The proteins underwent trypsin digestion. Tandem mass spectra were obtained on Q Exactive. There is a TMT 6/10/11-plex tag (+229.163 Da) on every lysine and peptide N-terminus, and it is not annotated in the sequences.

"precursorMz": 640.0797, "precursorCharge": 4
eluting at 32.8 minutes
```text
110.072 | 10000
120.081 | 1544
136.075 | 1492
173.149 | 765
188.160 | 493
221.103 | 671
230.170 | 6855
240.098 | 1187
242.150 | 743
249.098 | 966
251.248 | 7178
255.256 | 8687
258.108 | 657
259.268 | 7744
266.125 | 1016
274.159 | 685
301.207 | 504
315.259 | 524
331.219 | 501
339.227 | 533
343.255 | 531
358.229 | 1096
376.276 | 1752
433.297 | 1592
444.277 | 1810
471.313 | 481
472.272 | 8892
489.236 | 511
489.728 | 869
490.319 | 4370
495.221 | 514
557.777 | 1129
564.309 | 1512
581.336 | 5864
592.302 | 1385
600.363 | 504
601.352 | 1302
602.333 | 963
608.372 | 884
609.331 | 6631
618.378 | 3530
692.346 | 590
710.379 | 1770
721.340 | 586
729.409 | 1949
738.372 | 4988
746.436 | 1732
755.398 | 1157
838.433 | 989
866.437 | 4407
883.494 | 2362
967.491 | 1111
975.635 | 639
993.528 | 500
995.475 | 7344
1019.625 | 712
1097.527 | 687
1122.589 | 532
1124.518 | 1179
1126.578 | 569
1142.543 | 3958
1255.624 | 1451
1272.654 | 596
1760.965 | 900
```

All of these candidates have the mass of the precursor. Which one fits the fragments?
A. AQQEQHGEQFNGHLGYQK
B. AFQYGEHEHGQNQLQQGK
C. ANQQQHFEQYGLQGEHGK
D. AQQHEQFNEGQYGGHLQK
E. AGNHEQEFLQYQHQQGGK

E
Totals of matched b and y ions: 2 for A, 3 for B, 4 for C, 2 for D and 16 for E.

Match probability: 99%
Peak annotations:
m/z 110.072: H immonium
m/z 120.081: F immonium
m/z 136.075: Y immonium
m/z 230.170: tag ion
m/z 240.098: int(EQ-H2O)
m/z 242.150: int(LQ)
m/z 258.108: int(EQ)
m/z 266.125: int(QH)
m/z 301.207: b1
m/z 358.229: b2
m/z 376.276: y1
m/z 433.297: y2
m/z 444.277: a3
m/z 472.272: b3
m/z 489.236: b7-H2O^2
m/z 489.728: b7-NH3^2
m/z 490.319: y3
m/z 581.336: a4
m/z 592.302: b4-NH3
m/z 600.363: y4-H2O
m/z 601.352: y4-NH3
m/z 609.331: b4
m/z 618.378: y4
m/z 692.346: b10^2
m/z 710.379: a5
m/z 721.340: b5-NH3
m/z 729.409: y5-NH3
m/z 738.372: b5
m/z 746.436: y5
m/z 838.433: a6
m/z 866.437: b6
m/z 883.494: y6
m/z 995.475: b7
m/z 1142.543: b8
m/z 1255.624: b9